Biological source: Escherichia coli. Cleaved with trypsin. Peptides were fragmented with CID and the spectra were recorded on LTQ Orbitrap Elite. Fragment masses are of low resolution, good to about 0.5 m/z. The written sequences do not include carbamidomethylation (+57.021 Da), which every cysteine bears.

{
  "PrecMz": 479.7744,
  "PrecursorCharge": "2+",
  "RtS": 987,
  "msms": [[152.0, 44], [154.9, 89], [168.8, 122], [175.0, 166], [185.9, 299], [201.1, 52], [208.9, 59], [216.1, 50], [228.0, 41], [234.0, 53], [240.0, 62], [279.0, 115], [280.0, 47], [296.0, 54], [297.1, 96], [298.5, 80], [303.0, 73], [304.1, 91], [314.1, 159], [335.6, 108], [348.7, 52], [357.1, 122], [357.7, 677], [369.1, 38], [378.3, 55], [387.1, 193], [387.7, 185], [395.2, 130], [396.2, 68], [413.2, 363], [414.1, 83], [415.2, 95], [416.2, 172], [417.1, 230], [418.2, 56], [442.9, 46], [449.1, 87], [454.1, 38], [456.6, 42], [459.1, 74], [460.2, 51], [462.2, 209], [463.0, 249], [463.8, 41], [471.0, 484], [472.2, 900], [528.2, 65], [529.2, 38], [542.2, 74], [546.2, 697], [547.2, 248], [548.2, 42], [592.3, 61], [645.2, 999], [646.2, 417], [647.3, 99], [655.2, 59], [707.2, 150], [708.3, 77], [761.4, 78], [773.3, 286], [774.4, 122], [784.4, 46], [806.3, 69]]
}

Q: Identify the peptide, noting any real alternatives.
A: GQKVEIER (very likely, 90%)

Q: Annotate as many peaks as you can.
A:
y1 175.0
y2 304.1
y3 417.1
y4 546.2
y5 645.2
y6 773.3
y6(2+) 387.1
b2 185.9
b3 314.1
b4 413.2
b5 542.2
b6 655.2
b7 784.4
y4-H2O 528.2
b3-H2O 296.0
b3-NH3 297.1
b4-H2O 395.2
prec-H2O(2+) 471.0
b4 13C 414.1
y3 13C 418.2
y4 13C 547.2
y5 13C 646.2
y6 13C 774.4

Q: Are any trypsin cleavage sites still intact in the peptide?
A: Yes: after K3 (1 in all).

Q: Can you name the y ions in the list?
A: y1, y2, y3, y4, y5 and y6.

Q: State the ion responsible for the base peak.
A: m/z 645.2 represents y5, namely the last 5 residues (VEIER), charge 1+.

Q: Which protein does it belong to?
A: Phosphohistidine phosphatase SixA (sixA, P76502), residues 40 to 47.